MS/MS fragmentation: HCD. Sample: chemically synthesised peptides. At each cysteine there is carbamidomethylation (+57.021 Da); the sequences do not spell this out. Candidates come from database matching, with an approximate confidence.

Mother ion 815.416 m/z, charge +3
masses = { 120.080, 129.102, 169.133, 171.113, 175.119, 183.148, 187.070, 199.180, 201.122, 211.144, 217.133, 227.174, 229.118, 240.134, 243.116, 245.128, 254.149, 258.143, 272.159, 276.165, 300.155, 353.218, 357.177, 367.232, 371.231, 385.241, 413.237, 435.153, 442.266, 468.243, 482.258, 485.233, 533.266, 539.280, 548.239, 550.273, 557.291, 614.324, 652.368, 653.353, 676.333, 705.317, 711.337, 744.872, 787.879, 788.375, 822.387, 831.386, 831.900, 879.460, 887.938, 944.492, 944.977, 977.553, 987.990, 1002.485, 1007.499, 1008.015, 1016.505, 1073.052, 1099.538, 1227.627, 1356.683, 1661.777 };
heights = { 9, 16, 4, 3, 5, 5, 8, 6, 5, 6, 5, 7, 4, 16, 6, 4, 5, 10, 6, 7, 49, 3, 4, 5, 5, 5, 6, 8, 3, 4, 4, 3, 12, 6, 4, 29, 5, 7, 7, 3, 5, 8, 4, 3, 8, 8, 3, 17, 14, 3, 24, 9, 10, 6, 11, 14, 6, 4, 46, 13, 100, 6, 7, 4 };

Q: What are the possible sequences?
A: ADLLGSILSSMEKPPSLGDQETR, 99%

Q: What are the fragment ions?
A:
171.113: internal LG
175.119: y1
187.070: b2
199.180: internal LL-CO
201.122: internal SI
227.174: internal LL
229.118: internal DL
240.134: internal EK-H2O
258.143: internal EK
272.159: a3
276.165: y2
300.155: b3
371.231: internal LLGS
413.237: b4
435.153: internal SSME
533.266: y4
539.280: b6-H2O
550.273: y10^2
557.291: b6
614.324: y11^2
652.368: b7-H2O
705.317: y6
787.879: y14^2
788.375: y14^2 13C
822.387: y15-H2O^2
831.386: y15^2
887.938: y16^2
944.492: y17^2
987.990: y18^2
1002.485: y9
1007.499: y19-H2O^2
1016.505: y19^2
1073.052: y20^2
1099.538: y10
1227.627: y11
1356.683: y12
1661.777: y15